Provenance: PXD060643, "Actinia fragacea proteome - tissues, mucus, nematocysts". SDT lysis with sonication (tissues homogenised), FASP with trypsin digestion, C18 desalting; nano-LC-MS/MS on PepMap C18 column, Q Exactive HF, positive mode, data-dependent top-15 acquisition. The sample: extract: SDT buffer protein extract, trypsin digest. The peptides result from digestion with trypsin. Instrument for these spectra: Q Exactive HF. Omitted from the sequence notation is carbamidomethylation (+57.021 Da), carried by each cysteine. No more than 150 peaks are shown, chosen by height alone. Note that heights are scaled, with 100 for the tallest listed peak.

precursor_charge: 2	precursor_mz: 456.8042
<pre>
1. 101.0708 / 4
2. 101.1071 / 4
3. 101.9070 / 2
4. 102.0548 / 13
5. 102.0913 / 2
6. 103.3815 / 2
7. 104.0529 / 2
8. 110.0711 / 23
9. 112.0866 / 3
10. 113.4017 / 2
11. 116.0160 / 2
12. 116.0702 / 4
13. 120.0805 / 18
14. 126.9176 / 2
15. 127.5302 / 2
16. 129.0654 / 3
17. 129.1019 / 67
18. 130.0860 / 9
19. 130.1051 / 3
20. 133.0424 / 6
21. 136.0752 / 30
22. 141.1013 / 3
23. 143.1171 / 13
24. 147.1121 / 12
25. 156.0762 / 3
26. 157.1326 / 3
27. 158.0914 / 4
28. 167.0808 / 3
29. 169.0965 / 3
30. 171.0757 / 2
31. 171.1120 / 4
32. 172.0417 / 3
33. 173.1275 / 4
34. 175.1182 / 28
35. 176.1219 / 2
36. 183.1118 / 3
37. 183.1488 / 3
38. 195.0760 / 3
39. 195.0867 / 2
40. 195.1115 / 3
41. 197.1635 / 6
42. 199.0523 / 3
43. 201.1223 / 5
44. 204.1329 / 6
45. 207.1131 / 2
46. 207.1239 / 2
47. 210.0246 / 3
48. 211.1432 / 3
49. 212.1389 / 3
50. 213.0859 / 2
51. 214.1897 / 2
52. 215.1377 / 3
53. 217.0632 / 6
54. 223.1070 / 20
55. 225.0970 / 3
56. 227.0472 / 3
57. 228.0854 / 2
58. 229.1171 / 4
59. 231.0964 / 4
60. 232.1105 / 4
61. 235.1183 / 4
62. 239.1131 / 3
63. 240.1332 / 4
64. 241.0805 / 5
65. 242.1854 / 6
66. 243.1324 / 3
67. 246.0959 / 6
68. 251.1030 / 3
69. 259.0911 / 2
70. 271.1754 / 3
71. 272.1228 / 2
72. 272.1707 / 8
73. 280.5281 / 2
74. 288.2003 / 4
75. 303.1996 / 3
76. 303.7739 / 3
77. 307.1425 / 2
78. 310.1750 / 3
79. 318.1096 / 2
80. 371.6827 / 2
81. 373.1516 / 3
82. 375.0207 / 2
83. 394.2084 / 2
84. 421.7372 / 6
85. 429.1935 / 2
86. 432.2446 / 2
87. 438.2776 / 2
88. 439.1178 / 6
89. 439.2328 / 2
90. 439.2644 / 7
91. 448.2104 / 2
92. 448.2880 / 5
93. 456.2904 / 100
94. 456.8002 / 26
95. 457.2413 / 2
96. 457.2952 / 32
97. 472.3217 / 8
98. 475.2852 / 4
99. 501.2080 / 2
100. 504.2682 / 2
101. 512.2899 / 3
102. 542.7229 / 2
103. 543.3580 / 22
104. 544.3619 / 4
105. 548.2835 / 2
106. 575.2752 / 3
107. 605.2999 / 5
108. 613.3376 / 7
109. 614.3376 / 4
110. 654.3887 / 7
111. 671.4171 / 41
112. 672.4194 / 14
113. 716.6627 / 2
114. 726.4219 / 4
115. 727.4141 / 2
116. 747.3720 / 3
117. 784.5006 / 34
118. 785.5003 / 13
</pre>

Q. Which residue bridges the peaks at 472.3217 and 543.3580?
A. gap=71.0363; residue=alanine (A); residue mass=71.0371

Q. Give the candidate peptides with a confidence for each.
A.
* KLQAALLR (firm)

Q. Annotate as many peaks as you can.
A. 175.12 y1 +R, 288.20 y2 +L, 472.32 y4 +AL, 543.36 y5 +A, 671.42 y6 +Q, 784.50 y7 +L, 242.19 b2 +KL, 158.09 y1-NH3, 271.18 y2-NH3, 654.39 y6-NH3, 212.14 b4-H2O^2, 101.11 a1, 214.19 a2, 448.29 precursor-NH3^2, 456.80 precursor^2, 101.07 imm(Q), 112.09 imm(R-NH3), 176.12 y1 13C, 544.36 y5 13C, 672.42 y6 13C, 785.50 y7 13C

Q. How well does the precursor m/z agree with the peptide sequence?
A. The error is +2.4 ppm, given a calculated m/z of 456.8031.

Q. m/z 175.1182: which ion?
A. m/z 175.1182 is identified as y1, representing the last residue (R), charge 1+.

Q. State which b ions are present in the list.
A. b2.

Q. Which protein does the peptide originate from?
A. Calcyphosin-like protein (LOC116299150, A0A6P8ICR7, Actinia tenebrosa), residues 26 to 33.